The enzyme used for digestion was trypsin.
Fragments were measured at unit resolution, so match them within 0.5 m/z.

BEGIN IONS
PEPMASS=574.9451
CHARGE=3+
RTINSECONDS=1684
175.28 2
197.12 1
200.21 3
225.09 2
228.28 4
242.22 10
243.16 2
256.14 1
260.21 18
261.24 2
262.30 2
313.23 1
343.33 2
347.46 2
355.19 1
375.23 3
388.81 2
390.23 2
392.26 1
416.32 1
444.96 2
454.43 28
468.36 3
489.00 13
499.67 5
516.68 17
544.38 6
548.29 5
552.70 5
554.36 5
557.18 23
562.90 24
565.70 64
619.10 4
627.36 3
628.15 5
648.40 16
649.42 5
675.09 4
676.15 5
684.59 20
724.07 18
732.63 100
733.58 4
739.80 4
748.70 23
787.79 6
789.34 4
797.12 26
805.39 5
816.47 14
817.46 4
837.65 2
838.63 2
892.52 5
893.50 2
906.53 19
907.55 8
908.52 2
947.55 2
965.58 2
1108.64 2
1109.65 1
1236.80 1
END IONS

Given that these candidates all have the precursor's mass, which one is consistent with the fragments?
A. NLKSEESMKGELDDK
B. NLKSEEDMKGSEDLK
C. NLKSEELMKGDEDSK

B, that is, NLKSEEDMKGSEDLK. Totals of matched b and y ions: 10 for A, 15 for B and 7 for C.

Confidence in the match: confident, 99%
Ion assignments:
- y2, 260.21
- y3, 375.23
- y6, 648.40
- y8++, 454.43
- y12++, 684.59
- y13++, 748.70
- b2, 228.28
- b7, 816.47
- b8, 947.55
- b12++, 675.09
- b13++, 732.63
- b13+++, 489.00
- y2-H2O, 242.22
- b5-H2O, 554.36
- a2, 200.21
- a5, 544.38
- y6 isotope, 649.42
- b7 isotope, 817.46